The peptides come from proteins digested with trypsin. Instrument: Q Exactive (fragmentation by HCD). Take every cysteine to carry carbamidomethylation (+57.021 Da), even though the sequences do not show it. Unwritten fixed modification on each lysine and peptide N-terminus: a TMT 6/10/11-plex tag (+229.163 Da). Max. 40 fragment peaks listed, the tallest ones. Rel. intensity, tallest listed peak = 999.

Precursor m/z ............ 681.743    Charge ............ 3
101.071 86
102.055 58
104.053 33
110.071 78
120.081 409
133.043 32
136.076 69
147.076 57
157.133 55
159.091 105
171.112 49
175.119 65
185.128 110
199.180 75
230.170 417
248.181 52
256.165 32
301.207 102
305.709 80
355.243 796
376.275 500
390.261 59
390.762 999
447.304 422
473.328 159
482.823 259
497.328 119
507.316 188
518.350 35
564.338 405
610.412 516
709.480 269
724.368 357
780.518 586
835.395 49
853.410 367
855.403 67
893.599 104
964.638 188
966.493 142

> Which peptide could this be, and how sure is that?
APVLVALALIECGMK (99%)

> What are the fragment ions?
  102.055 immonium E
  104.053 immonium M
  133.043 immonium C(cam)
  157.133 internal AL-28
  171.112 internal VA
  185.128 internal AL
  230.170 tag ion
  256.165 internal ALA
  301.207 b1
  376.275 y1
  497.328 b3
  507.316 y2
  564.338 y3
  610.412 b4
  709.480 b5
  724.368 y4
  780.518 b6
  835.395 y5-18
  853.410 y5
  893.599 b7
  964.638 b8
  966.493 y6